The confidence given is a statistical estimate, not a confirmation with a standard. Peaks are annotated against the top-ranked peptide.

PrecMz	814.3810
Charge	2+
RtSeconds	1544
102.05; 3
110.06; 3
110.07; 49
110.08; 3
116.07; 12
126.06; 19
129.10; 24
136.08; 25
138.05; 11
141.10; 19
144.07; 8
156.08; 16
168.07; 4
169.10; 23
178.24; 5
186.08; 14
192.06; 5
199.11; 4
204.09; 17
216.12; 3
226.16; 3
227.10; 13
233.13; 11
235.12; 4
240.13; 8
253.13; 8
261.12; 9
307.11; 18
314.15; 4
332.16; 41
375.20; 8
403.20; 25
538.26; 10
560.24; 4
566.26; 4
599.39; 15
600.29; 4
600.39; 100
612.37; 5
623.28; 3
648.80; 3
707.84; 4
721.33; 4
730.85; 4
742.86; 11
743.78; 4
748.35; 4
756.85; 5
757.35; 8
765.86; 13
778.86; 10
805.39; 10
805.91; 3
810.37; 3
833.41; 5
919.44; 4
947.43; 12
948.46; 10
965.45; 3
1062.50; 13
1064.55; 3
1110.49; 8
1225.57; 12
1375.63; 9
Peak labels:
y1+ +P	116.07
y2+ +H	253.13
y5+ +YGS	560.24
y8+ +PKY	948.46
y10+ +GG	1062.50
y11+ +Y	1225.57
y12++ +A	648.80
y14++ +PY	778.86
b2+ +AP	169.10
b3+ +Y	332.16
b4+ +A	403.20
b5+ +Y	566.26
b6+ +G	623.28
b13+	1375.63
b14++ +H	756.85
y2-H2O+	235.12
y13-H2O++	721.33
b3-H2O+	314.15
a2+	141.10
a4+	375.20
a5+	538.26
imm(H)	110.07
imm(Y)	136.08
b14++ isotope	757.35
Candidate: APYAYGGPKYYGSHP
Confidence: very high, 99%
Alternatives: none found
Share of listed intensity explained: 43%; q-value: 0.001; Protein's organism: Diaphorina citri

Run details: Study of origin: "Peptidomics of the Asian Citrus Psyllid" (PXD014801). Material from Diaphorina citri was analysed. Digestion enzyme: none used. Data acquired on Orbitrap Fusion Lumos.